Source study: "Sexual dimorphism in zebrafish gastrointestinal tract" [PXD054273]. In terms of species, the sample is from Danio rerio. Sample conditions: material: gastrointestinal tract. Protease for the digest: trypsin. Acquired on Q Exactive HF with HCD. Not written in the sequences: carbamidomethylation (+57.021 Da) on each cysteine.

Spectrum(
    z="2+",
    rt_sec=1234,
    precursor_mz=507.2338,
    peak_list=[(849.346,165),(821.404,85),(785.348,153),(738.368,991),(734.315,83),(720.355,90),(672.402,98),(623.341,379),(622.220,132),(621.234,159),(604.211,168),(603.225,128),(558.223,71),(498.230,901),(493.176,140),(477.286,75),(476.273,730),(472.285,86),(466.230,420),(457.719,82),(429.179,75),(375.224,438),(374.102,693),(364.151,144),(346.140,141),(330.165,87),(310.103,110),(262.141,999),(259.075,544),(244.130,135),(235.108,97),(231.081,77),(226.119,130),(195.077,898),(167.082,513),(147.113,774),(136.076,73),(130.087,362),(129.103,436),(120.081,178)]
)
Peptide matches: {"QM[Oxidation]DFTLDK": "99%"}
PTMs: oxidation on M2 | Precursor error: -0.5 ppm | Explained intensity: 72% | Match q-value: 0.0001 | From protein: Sucrase-isomaltase, intestinal (si, A0AC58HWA7) | Residues: 1244-1251 | Precursor neutral mass: 1012.453 Da
Peak annotations: y1 (147.113); y2 (262.141); y3 (375.224); y4 (476.273); y5 (623.341); y6 (738.368); y1-H2O (129.103); y1-NH3 (130.087); y2-H2O (244.130); y6-H2O (720.355); y7-CH4SO (821.404); b2-NH3 (259.075); b3-NH3 (374.102); b5-H2O (621.234); b5-NH3 (622.220); b6-H2O (734.315); b7-H2O (849.346); p-H2O++ (498.230); internal TLD (330.165); internal DFT-H2O (346.140); internal DFT (364.151); imm F (120.081)